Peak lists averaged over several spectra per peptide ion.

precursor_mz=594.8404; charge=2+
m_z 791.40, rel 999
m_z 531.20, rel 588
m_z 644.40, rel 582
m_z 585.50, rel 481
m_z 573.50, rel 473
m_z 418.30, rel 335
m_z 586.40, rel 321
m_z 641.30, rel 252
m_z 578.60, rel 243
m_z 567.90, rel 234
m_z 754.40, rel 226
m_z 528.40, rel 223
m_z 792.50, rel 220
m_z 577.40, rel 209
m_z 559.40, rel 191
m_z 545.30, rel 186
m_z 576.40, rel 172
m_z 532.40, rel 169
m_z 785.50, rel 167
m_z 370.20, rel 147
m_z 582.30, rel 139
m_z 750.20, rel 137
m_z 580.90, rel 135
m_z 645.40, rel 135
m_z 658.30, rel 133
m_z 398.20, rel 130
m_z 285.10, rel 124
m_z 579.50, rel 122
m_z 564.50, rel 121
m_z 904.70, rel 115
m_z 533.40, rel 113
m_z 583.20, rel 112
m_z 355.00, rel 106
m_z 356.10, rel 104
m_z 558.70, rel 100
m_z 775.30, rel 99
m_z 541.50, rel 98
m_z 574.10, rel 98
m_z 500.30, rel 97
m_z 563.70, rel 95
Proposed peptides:
#1 LGNLFILNER (confidence 0.99)
Monoisotopic mass: 1187.6663 Da
Annotation: b(3) at 285.10; a(4) at 370.20; b(4) at 398.20; y(3) at 418.30; y(4) at 531.20; b(5) at 545.30; prec-H2O^2 at 585.50; b(6)-NH3 at 641.30; y(5) at 644.40; y(5) iso1 at 645.40; b(6) at 658.30; b(7)-NH3 at 754.40; y(6) at 791.40; y(6) iso1 at 792.50; y(7) at 904.70

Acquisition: Sample organism: Schizosaccharomyces pombe. MS/MS fragmentation: CID. Fragment m/z values are accurate only to about 0.5.